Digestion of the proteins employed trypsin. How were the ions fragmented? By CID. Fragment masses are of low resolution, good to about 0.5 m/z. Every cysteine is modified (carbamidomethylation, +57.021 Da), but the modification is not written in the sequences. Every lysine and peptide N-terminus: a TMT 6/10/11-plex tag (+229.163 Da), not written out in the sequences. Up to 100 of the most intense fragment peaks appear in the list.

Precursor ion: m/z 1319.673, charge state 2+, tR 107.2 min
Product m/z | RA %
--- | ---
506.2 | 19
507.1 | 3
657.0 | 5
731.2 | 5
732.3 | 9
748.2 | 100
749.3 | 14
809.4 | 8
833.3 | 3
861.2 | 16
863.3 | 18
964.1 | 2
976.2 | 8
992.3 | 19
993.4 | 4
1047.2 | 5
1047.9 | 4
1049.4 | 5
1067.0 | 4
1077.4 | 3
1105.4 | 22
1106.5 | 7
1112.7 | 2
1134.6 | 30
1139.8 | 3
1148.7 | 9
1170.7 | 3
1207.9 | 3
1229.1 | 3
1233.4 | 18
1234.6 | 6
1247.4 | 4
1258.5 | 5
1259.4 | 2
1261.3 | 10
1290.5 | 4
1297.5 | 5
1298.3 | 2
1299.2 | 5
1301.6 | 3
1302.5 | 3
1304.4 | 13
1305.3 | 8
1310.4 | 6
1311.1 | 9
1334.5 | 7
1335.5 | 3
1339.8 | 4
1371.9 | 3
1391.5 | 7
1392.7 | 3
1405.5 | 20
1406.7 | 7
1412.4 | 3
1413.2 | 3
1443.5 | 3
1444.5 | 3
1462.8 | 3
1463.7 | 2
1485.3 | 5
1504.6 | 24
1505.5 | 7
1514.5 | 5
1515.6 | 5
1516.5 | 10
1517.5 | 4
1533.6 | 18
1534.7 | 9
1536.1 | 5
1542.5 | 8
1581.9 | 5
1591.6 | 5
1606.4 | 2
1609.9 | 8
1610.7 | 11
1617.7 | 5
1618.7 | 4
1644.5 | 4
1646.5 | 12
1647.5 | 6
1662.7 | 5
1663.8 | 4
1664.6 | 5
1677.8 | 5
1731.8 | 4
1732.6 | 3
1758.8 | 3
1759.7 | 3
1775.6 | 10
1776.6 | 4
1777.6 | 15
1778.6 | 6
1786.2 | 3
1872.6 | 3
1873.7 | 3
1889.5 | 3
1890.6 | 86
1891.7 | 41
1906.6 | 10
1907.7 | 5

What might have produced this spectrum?
IYPEEMIQTGISAIDGMNSIAR - firm, 99%

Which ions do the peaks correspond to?
748.2 y7 | 1890.6 b15 | 1891.7 b15 iso1 | 1134.6 y11 | 1504.6 b11 | 1105.4 b7 | 1405.5 y14 | 506.2 b2 | 992.3 b6 | 1533.6 y15 | 1233.4 b8 | 863.3 y8 | 861.2 b5 | 1777.6 y17 | 749.3 y7 iso1 | 1304.4 y13 | 1646.5 y16 | 1775.6 b14 | 1906.6 y18 | 1516.5 y15-NH3 | 732.3 b4 | 1534.7 y15 iso1 | 1148.7 y21^2 | 1305.3 y13 iso1 | 976.2 y9 | 1391.5 b10 | 1505.5 b11 iso1 | 1334.5 b9 | 1406.7 y14 iso1 | 1106.5 b7 iso1 | 1778.6 y17 iso1 | 1234.6 b8 iso1 | 1647.5 y16 iso1 | 1515.6 y15-H2O | 731.2 y7-NH3 | 1662.7 b13 | 1591.6 b12 | 1907.7 y18 iso1 | 1047.2 y10 | 1247.4 y12 | 1663.8 b13 iso1 | 1517.5 y15-NH3 iso1 | 1776.6 b14 iso1 | 993.4 b6 iso1 | 1335.5 b9 iso1 | 507.1 b2 iso1 | 1758.8 b14-NH3 | 1392.7 b10 iso1 | 833.3 a5 | 1077.4 a7

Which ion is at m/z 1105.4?
The ion b7 gives the peak at m/z 1105.4; it corresponds to the first 7 residues (IYPEEMI), charge 1+.

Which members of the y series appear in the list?
y7, y8, y9, y10, y11, y12, y13, y14, y15, y16, y17, y18 and y21.

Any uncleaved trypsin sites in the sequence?
Zero.

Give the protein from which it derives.
V-type proton ATPase subunit B, brain isoform (Atp6v1b2, P62814), residues 164 to 185.